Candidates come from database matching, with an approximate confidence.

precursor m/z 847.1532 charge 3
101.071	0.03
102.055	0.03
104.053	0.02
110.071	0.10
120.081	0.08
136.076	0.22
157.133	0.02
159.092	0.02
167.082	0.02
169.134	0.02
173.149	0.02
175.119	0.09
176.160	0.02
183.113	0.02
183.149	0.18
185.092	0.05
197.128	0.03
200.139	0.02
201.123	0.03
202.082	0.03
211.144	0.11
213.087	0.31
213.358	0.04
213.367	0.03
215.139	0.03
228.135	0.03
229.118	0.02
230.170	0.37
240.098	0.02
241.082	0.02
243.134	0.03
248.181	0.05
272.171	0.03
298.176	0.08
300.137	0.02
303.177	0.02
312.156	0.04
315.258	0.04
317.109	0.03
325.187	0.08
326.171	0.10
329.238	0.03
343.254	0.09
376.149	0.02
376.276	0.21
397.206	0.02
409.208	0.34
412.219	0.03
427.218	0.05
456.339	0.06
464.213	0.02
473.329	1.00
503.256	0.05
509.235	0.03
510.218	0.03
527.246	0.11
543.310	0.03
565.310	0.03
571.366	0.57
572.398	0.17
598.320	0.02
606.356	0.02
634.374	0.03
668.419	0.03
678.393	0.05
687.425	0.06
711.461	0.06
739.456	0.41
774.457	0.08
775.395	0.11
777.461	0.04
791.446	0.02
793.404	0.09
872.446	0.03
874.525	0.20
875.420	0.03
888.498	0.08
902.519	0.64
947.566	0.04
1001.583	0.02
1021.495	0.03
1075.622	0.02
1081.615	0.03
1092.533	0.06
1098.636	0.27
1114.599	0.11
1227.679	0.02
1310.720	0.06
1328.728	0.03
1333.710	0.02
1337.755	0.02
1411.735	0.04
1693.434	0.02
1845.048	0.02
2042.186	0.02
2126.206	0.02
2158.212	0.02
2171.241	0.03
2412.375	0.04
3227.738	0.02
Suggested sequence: (tmt)-ILDPAYPDITLPLNSDVPK(tmt) (confidence 99%)
Elemental formula: C112[13C]8H193N23[15N]2O34; Monoisotopic mass: 2538.4351 Da; Intensity explained: 74%; Backbone bonds with an ion: 17 of 18; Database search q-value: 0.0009; Order taken from the database: P7-D8
Fragment matches: y2 = 473.329 | b6 = 902.519 | b3 = 571.366 | b5 = 739.456 | intact tag = 230.170 | int(DP) = 213.087 | y8 = 1098.636 | Imm-Y = 136.076 | y1 = 376.276 | a6 = 874.525 | int(LP-CO) = 183.149 | y3 = 572.398 | int(PLNSD) = 527.246 | b8 = 1114.599 | int(LP) = 211.144 | int(LDP) = 326.171 | b1 = 343.254 | y5 = 774.457 | y6 = 888.498 | int(PLN) = 325.187 | b2 = 456.339 | a5 = 711.461 | y4 = 687.425 | b10-H2O = 1310.720 | int(DP-CO) = 185.092 | int(PDIT) = 427.218 | a1 = 315.258 | int(DVP) = 312.156 | y8-NH3 = 1081.615 | int(IT) = 215.139 | int(LN) = 228.135 | b10 = 1328.728 | b4 = 668.419 | int(NS) = 202.082 | int(PLNS) = 412.219 | int(VP) = 197.128 | int(LD-CO) = 201.123 | int(NSD) = 317.109 | int(YPD) = 376.149 | y7 = 1001.583 | int(LN-CO) = 200.139 | b9 = 1227.679 | int(LD) = 229.118 | int(VP-CO) = 169.134 | int(LDPA) = 397.206

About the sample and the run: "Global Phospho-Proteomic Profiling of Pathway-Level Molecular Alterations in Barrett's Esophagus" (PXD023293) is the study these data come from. The biological source of the sample is Homo sapiens. The sample: material: esophageal biopsy; multiplexed: Barrett's esophagus, paired adjacent normal and non-Barrett's control biopsies. Proteins were proteolysed with trypsin. The instrument in this experiment was Q Exactive HF-X. The software merged each recognised isotope cluster into one peak at charge 1.